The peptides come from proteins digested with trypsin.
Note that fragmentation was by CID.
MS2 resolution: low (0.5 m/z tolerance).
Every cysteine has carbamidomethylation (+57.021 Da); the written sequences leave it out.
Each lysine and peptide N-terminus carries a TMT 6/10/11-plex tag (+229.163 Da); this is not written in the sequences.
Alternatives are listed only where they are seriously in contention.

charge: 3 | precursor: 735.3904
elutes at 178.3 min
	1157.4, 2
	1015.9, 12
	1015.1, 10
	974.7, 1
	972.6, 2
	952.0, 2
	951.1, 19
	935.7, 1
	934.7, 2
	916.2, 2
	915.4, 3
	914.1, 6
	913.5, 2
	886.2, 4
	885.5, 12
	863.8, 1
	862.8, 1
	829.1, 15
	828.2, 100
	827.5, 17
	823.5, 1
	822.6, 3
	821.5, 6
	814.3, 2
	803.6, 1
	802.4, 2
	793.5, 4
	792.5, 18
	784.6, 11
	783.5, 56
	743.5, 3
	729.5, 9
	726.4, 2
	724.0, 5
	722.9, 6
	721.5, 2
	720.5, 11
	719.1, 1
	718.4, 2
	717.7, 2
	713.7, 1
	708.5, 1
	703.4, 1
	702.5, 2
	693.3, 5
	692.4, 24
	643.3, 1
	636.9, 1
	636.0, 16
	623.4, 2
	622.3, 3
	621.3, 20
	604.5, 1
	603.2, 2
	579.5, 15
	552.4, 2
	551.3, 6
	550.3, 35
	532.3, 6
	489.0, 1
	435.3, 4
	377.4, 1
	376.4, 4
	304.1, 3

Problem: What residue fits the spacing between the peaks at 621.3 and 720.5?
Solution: A difference of 99.2 is observed; it matches valine (V), residue mass 99.1.

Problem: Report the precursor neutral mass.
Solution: 2203.149 Da, obtained as 3 × (m/z − 1.00728).

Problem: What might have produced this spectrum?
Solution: QMAEIAVNAILTVADMER (99%)

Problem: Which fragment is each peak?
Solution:
b14++ 828.2
b13-H2O++ 783.5
y4 550.3
b11++ 692.4
y5 621.3
b16++ 951.1
b13++ 792.5
b10++ 636.0
b9++ 579.5
b15++ 885.5
b17++ 1015.9
y6 720.5
p-H2O+++ 729.5
y7 821.5
y4 13C 551.3
y3 435.3
y2 304.1
y5 13C 622.3
y7 13C 822.6
y5-H2O 603.2
y8 934.7
b7 972.6
y6 13C 721.5
y8 13C 935.7

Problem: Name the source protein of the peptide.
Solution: T-complex protein 1 subunit epsilon (CCT5, A0A671XH78), residues 184 to 201.

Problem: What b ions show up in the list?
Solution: b7, b9, b10, b11, b13, b14, b15, b16 and b17.

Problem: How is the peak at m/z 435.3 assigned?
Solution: Peak m/z 435.3 -> y3: the last 3 residues (MER), charge 1+.